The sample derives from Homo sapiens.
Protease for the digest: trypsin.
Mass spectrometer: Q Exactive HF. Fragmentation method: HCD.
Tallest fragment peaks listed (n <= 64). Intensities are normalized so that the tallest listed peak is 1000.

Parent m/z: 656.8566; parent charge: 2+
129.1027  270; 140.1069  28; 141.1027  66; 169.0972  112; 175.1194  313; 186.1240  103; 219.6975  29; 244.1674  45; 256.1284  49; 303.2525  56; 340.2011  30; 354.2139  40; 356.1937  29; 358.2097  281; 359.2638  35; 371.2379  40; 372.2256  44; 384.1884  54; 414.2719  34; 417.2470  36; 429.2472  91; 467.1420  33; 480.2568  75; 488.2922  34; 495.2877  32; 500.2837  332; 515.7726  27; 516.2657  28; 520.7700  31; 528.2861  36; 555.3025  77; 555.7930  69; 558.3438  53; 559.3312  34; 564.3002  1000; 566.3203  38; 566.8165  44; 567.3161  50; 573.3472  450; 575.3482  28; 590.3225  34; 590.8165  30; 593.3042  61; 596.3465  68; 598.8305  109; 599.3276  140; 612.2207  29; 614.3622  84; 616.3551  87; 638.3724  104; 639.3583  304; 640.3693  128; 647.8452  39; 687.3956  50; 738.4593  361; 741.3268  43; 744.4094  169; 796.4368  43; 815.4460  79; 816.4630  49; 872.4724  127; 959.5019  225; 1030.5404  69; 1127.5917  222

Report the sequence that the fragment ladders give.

The precursor m/z of 656.8566 at charge 2+ translates to a neutral mass of 1311.699 Da.

The y series is read from the C-terminus and starts from water plus a proton (19.018):
y1 175.1194: +156.1016 = R
y 488.2922: +313.1728 = a stretch of undetermined residues
y 559.3312: +71.0390 = A
y 616.3551: +57.0239 = G
y 687.3956: +71.0405 = A
y 744.4094: +57.0138 = G
y 815.4460: +71.0366 = A
y 872.4724: +57.0264 = G
y 959.5019: +87.0295 = S
y 1030.5404: +71.0385 = A
y 1127.5917: +97.0513 = P
Going from the last y ion to the whole peptide (MH+): 185.11 = a mass that would fit G + K

We read the b series from the N-terminus, starting from a proton (1.007):
b2 186.1240: +185.1167 = a mass that would fit G + K
b4 354.2139: +168.0899 = a mass that would fit A + P

That gives {185.1167}PASGAGAGA{313.1728}R; these steps do not settle the rest.

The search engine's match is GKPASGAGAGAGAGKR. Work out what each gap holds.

GK accounts for the 185.1167 gap (calc. 185.116).
GAGK accounts for the 313.1728 gap (calc. 313.175).
The whole peptide comes to 1311.701 Da, against 1311.699 measured.

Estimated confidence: 0.99
Explained peaks: [(175.1194, "y1"), (488.2922, "y5"), (559.3312, "y6"), (616.3551, "y7"), (687.3956, "y8"), (744.4094, "y9"), (815.4460, "y10"), (872.4724, "y11"), (959.5019, "y12"), (480.2568, "y12(2+)"), (1030.5404, "y13"), (515.7726, "y13(2+)"), (1127.5917, "y14"), (564.3002, "y14(2+)"), (186.1240, "b2"), (354.2139, "b4"), (599.3276, "y7-NH3"), (555.7930, "y14-NH3(2+)"), (169.0972, "b2-NH3"), (256.1284, "internal-PAS"), (384.1884, "internal-PASGA")]